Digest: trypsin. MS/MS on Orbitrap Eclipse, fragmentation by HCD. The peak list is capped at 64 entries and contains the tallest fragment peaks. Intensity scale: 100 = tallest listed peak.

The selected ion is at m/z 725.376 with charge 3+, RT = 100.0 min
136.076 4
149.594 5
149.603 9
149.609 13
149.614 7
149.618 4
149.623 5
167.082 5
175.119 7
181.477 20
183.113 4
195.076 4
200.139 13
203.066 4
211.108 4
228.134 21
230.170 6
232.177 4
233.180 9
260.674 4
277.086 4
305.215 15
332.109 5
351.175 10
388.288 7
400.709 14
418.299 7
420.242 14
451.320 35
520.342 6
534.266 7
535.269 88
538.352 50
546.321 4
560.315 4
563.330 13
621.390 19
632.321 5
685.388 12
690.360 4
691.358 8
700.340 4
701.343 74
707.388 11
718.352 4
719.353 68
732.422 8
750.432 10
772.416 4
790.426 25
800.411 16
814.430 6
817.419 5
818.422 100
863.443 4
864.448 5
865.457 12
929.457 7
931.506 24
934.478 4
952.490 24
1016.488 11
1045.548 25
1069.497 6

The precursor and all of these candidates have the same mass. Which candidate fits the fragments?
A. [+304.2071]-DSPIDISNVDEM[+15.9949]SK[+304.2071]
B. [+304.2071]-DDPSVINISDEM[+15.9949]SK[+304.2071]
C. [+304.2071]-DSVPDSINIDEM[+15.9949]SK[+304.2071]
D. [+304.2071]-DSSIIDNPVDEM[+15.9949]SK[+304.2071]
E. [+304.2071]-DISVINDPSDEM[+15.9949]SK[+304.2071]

B, i.e. [+304.2071]-DDPSVINISDEM[+15.9949]SK[+304.2071]. The number of matched b and y ions is 6 for A, 13 for B, 7 for C, 7 for D and 7 for E.

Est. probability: 0.99
Peak assignments:
y1+	451.320
y2+	538.352
y3+	685.388
y4+	814.430
y5+	929.457
y6+	1016.488
b1+	420.242
b2+	535.269
b3+	632.321
b4+	719.353
b5+	818.422
b6+	931.506
b7+	1045.548
y2-H2O+	520.342
y2-H2O++	260.674
y3-CH4SO+	621.390
y4-CH4SO+	750.432
y5-CH4SO+	865.457
y6-CH4SO+	952.490
b4-H2O+	701.343
b5-H2O+	800.411
a4+	691.358
a5+	790.426
int. IN-CO	200.139
int. SD	203.066
int. IN	228.134
int. EM[+15.9949]	277.086
int. SDE	332.109
cleaved tag	305.215